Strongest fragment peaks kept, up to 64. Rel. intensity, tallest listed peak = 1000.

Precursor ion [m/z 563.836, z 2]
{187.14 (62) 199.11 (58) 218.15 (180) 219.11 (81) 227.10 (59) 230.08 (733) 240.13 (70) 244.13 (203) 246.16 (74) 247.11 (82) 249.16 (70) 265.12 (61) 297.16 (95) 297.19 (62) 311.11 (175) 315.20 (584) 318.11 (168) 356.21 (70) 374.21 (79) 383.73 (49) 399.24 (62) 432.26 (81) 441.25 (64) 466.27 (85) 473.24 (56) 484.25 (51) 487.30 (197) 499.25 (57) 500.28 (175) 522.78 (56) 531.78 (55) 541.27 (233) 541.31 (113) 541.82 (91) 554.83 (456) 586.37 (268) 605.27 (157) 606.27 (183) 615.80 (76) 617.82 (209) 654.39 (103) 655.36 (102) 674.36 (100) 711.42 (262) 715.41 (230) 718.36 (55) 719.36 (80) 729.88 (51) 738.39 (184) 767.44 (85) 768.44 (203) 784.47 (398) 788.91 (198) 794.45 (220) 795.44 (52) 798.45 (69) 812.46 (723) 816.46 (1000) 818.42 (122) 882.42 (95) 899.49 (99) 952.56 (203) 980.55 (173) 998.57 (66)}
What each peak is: {"y2": 218.15, "y3": 315.20, "b3": 399.24, "b5": 541.31, "b6": 654.39, "b7": 711.42, "b7(2+)": 356.21, "b8": 812.46, "b10": 980.55, "y3-H2O": 297.19, "b8-H2O": 794.45, "b8-NH3": 795.44, "a8": 784.47, "a10": 952.56, "prec-H2O(2+)": 554.83}
Matches:
#1 RLEAALGTPAK [probable, 90%]
Intensity explained: 34%
Species: Chlorobaculum tepidum
Precursor neutral mass: 1125.657 Da
Probable co-eluting peptide: YM(+15.99)TEVLQAR, 2+, precursor 563.78. Ions: y2 246.16, b2 311.11, y3 374.21, y4 487.30, y5 586.37, y6 715.41, y7 816.46

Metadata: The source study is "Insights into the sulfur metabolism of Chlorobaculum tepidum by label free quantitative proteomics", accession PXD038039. The biological source of the sample is Chlorobaculum tepidum TLS. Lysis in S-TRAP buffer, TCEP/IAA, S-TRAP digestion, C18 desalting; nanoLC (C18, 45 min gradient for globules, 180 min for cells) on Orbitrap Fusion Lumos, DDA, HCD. Digest: trypsin. MS/MS fragmentation: HCD.